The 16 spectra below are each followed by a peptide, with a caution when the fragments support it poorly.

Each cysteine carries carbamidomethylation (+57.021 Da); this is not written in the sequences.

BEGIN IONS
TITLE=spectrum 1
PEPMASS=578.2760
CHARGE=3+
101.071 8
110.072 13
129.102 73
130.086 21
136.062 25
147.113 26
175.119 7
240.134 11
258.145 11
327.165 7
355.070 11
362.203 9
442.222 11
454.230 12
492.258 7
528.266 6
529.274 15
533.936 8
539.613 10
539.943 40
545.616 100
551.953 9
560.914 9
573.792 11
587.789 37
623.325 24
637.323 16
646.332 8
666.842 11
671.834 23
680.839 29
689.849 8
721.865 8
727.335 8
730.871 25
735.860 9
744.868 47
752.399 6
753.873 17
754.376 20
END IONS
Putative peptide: S[Phospho]GSLERDRPGHVSQK
Certainty: 0.60
Also possible: SGS[Phospho]LERDRPGHVSQK (prob. 0.40)
These differ only in where the modification sits.
Peaks accounted for under the best match:
545.616	p-H3PO4^3
129.102	y1-H2O
744.868	b14-H3PO4^2
587.789	b11-H3PO4^2
680.839	b13-H3PO4^2
147.113	y1
130.086	y1-NH3
637.323	y6-H2O
110.072	Imm-H
258.145	y2-NH3
442.222	b8-H3PO4^2
362.203	y3
727.335	b7-H3PO4
101.071	Imm-Q
646.332	y11-NH3^2
327.165	b4-H3PO4
752.399	y7

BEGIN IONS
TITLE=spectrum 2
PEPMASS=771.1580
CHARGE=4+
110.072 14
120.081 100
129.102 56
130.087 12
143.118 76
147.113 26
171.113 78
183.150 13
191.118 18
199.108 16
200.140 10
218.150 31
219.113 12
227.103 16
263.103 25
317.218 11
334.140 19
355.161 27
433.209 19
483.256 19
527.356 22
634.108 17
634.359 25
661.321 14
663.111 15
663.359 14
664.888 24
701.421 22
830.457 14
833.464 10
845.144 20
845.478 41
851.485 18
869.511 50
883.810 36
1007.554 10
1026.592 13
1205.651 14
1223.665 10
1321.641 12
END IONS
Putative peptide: unidentified

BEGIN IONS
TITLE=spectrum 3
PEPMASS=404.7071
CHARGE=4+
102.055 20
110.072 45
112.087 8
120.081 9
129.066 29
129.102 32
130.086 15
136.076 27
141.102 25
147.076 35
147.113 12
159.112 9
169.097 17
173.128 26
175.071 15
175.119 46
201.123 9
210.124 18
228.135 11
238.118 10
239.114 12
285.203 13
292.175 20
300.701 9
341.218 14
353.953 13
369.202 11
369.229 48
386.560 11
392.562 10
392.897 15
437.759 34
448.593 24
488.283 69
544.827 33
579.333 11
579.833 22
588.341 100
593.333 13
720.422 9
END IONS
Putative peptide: SSS[Phospho]VSLTHHVGLRR
Certainty: 0.55
Also possible: SSSVS[Phospho]LTHHVGLRR (prob. 0.20); SS[Phospho]SVSLTHHVGLRR (prob. 0.15); S[Phospho]SSVSLTHHVGLRR (prob. 0.10)
These differ only in where the modification sits.
Peaks accounted for under the best match:
588.341	y10^2
488.283	y8^2
369.229	y6^2
175.119	y1
110.072	Imm-H
147.076	a2
437.759	y7^2
544.827	y9^2
173.128	int SL-CO
579.833	y10-NH3^2
292.175	y7^3
175.071	b2
239.114	int TH
579.333	y10-H2O^2
392.562	y10^3
720.422	y6-NH3
300.701	y5^2
201.123	int SL
112.087	Imm-R-NH3

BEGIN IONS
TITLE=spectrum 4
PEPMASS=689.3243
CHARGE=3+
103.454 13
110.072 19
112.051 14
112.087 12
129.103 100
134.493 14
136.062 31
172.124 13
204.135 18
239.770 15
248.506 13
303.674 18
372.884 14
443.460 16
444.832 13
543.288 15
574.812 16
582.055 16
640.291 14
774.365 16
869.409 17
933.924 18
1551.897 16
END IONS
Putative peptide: unknown

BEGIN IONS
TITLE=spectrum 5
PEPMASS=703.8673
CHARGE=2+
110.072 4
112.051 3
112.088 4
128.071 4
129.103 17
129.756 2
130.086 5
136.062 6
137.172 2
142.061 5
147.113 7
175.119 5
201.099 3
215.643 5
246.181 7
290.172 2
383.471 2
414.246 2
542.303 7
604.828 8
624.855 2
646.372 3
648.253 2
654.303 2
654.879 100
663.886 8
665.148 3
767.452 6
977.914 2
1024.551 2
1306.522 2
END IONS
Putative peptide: not identified

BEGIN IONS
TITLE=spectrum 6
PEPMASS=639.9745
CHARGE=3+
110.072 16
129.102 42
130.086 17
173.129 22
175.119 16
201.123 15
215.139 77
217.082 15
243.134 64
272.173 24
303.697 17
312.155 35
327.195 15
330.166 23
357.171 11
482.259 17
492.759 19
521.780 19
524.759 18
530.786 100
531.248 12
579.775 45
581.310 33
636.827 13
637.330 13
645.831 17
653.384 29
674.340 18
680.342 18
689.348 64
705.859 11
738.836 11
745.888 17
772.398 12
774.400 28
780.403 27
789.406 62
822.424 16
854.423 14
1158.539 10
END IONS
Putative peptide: LESLSETPGPSS[Phospho]PRQPR
Certainty: 0.90
Also possible: LESLSETPGPS[Phospho]SPRQPR (prob. 0.05)
These differ only in where the modification sits.
Peaks accounted for under the best match:
530.786	y10-H3PO4^2
215.139	a2
243.134	b2
689.348	y13-H3PO4^2
789.406	y15-H3PO4^2
579.775	y10^2
312.155	b3-H2O
581.310	y11-H3PO4^2
653.384	y5
272.173	y2
330.166	b3
173.129	int SL-CO
745.888	y14-H3PO4^2
482.259	y9-H3PO4^2
645.831	y12-H3PO4^2
175.119	y1
201.123	int SL
217.082	int ES
327.195	y5^2
531.248	y9^2
1158.539	y10

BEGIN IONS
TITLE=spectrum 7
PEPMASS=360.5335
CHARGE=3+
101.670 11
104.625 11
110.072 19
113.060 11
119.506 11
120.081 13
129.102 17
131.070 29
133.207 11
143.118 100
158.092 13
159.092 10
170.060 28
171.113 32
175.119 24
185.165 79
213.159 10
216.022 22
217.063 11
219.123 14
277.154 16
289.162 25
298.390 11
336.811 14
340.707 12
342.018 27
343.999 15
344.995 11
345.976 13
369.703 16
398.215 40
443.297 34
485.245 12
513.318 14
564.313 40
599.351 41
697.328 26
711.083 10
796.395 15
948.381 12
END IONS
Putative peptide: none found

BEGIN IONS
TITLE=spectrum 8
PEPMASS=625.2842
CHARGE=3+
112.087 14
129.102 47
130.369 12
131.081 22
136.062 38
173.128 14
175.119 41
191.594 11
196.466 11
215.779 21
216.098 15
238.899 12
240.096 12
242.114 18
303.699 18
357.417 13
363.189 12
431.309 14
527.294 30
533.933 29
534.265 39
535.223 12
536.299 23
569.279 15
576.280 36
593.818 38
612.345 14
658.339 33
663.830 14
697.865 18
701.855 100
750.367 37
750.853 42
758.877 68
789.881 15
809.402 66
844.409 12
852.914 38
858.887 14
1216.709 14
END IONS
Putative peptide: ASTNSETNRGES[Phospho]EKKR
Certainty: 0.55
Also possible: ASTNSET[Phospho]NRGESEKKR (prob. 0.40)
These differ only in where the modification sits.
Peaks accounted for under the best match:
701.855	y12-H3PO4^2
758.877	y13-H3PO4^2
809.402	y14-H3PO4^2
750.853	y12^2
175.119	y1
593.818	y10-H3PO4^2
852.914	y15-H3PO4^2
658.339	y11-H3PO4^2
131.081	a2
242.114	b3-H2O
216.098	int TN
112.087	Imm-R-NH3
431.309	y3

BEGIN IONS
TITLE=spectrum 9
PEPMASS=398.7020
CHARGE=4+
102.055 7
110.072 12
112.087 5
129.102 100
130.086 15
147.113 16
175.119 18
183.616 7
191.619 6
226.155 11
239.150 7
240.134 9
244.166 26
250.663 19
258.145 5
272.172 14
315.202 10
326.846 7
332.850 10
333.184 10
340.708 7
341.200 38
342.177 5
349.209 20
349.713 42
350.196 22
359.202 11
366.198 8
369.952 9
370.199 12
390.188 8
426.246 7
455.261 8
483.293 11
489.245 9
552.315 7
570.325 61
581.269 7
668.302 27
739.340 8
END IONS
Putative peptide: unidentified

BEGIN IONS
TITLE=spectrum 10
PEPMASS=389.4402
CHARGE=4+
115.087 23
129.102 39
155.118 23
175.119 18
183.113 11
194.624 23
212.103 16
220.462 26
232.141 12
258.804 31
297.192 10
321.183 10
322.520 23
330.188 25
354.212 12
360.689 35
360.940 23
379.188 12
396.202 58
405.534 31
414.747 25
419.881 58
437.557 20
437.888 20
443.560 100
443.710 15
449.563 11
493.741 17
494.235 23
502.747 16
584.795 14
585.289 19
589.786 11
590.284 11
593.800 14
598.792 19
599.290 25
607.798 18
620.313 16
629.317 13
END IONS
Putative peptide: KAASLT[Phospho]EDRDRGR
Certainty: 0.65
Also possible: KAAS[Phospho]LTEDRDRGR (prob. 0.35)
These differ only in where the modification sits.
Peaks accounted for under the best match:
258.804	y6^3
220.462	y5^3
330.188	y5^2
194.624	y3^2
175.119	y1
493.741	y8-H3PO4^2
443.710	y7-NH3^2
593.800	y10-H3PO4^2
629.317	y11-H3PO4^2
232.141	y2
379.188	y6-NH3^2
183.113	b2-NH3
321.183	y5-H2O^2

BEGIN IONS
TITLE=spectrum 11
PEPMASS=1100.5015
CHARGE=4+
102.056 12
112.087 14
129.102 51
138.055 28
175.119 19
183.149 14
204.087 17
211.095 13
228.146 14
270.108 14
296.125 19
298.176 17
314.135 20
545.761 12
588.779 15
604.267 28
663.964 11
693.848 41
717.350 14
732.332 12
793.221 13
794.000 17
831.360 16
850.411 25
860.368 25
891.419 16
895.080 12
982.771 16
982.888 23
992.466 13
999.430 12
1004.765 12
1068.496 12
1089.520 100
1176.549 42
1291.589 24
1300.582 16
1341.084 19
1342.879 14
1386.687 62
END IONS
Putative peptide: no reliable match

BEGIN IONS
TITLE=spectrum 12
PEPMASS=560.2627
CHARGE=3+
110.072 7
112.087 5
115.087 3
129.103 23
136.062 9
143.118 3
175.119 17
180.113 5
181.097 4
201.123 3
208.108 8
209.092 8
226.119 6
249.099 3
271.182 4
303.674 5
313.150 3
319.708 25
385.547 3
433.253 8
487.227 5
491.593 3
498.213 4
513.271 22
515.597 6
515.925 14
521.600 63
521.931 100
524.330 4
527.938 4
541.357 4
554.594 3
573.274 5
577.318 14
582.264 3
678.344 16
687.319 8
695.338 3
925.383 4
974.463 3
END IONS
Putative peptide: QPSDKCSAS[Phospho]PPLRR
Certainty: 0.60
Also possible: QPSDKCS[Phospho]ASPPLRR (prob. 0.35)
These differ only in where the modification sits.
Peaks accounted for under the best match:
319.708	y5^2
513.271	y9-H3PO4^2
175.119	y1
678.344	y12-H3PO4^2
577.318	y10-H3PO4^2
208.108	b2-H2O
433.253	y8-H3PO4^2
209.092	b2-NH3
226.119	b2
112.087	Imm-R-NH3
541.357	y4
524.330	y4-NH3
271.182	y4^2
313.150	b3

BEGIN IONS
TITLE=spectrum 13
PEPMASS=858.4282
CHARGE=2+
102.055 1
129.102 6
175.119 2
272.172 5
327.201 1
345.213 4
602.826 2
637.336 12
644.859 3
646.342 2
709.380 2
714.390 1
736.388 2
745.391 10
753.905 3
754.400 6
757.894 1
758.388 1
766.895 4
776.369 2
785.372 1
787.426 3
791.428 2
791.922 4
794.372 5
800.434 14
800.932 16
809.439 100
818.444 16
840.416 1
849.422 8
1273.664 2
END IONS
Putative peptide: unassigned

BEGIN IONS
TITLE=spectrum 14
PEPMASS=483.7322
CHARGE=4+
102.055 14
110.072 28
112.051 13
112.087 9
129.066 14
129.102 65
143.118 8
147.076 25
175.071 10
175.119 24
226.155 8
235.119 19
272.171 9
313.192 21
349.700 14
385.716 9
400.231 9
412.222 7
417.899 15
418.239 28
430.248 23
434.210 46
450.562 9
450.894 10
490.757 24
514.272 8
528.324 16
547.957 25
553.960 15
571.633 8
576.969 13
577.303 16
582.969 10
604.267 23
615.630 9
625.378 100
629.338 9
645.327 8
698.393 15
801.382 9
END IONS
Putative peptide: SSTGRDSKSS[Phospho]PHPKQPR
Certainty: 0.60
Also possible: SSTGRDS[Phospho]KSSPHPKQPR (prob. 0.20); SSTGRDSKS[Phospho]SPHPKQPR (prob. 0.15)
These differ only in where the modification sits.
Peaks accounted for under the best match:
625.378	y5
110.072	Imm-H
147.076	a2
175.119	y1
604.267	b6
430.248	y7^2
313.192	y5^2
235.119	int PH
528.324	y4
175.071	b2
400.231	y3
615.630	y16^3
272.171	y2
112.087	Imm-R-NH3
801.382	b8-H2O
226.155	int PK

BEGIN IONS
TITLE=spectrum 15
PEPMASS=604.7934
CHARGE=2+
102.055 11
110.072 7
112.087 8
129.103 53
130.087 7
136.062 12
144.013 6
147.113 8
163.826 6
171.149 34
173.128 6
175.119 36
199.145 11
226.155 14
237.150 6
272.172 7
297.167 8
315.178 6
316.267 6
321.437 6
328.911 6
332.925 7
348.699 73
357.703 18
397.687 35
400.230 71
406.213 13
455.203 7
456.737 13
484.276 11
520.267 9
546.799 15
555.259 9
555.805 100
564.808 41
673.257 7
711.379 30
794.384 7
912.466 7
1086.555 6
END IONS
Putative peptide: no peptide assigned

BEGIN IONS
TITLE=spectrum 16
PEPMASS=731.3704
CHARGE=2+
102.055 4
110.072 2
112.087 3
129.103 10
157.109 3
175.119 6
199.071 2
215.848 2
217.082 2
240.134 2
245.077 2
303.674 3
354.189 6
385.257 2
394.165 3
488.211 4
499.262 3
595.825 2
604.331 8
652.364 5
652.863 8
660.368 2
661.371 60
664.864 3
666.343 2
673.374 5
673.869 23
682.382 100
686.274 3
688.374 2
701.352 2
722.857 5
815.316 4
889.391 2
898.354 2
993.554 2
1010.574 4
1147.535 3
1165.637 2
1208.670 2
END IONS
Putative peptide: no confident match

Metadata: Organism(s): Homo sapiens. Run on Q Exactive HF.